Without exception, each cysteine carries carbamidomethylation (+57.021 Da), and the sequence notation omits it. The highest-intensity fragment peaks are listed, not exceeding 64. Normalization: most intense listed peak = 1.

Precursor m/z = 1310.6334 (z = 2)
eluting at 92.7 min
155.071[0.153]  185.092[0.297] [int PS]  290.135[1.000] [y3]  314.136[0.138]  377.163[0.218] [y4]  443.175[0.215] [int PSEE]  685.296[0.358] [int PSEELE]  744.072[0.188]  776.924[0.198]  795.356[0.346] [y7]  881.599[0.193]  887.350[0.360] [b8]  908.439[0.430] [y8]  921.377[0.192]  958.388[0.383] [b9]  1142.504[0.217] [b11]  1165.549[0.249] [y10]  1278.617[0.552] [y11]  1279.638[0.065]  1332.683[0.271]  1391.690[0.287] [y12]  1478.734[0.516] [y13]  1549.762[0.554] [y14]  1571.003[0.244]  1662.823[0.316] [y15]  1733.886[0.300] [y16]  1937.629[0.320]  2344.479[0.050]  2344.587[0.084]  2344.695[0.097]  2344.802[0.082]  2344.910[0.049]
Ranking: {"SDPSEELEALASLLQELRDFSPSS": 0.90}
Elemental formula: C112H178N28O44
Calculated monoisotopic mass: 2619.2552 Da
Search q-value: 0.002
Protein match: Neurosecretory protein VGF (VGF, O15240)
Residues: 150-173
Taxon: Homo sapiens
Neutral mass: 2619.252 Da

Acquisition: The study's record names Homo sapiens and Mus musculus. No protease digestion was performed before the peptides were measured. Measured on Q Exactive.